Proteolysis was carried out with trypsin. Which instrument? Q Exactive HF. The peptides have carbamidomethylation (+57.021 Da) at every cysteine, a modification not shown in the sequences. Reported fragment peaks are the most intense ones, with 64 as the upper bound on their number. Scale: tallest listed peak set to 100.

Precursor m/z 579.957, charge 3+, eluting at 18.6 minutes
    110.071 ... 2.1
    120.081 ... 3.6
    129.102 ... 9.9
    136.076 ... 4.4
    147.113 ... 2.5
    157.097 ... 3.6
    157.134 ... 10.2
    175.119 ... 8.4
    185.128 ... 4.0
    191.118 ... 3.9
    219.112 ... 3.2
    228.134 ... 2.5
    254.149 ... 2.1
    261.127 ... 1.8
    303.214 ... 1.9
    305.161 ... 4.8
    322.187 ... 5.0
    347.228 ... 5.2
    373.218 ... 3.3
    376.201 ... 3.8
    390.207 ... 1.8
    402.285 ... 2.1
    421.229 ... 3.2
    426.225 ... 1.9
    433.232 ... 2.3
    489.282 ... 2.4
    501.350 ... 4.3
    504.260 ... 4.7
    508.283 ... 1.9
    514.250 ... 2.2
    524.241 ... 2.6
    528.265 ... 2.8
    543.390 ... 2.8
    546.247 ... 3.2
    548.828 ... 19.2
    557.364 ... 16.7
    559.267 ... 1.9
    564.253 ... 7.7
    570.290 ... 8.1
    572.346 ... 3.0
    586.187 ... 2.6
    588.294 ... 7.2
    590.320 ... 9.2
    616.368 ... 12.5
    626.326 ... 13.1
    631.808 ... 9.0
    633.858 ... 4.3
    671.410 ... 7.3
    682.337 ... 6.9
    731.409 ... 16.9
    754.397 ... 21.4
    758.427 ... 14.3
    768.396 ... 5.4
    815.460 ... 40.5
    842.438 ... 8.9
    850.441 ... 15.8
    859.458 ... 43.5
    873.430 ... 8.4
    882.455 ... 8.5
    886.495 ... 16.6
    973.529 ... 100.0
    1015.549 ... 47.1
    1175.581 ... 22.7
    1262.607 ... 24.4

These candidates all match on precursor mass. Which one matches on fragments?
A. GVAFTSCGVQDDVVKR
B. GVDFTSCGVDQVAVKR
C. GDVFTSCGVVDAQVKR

Answer: A (GVAFTSCGVQDDVVKR).

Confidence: near certain
Explained peaks: {"175.119": "y1", "303.214": "y2", "402.285": "y3", "501.350": "y4", "616.368": "y5", "731.409": "y6", "859.458": "y7", "1015.549": "y9", "508.283": "y9++", "1175.581": "y10", "588.294": "y10++", "1262.607": "y11", "631.808": "y11++", "682.337": "y12++", "157.097": "b2", "228.134": "b3", "842.438": "y7-NH3", "421.229": "y7-H2O++", "129.102": "a2", "120.081": "imm(F)"}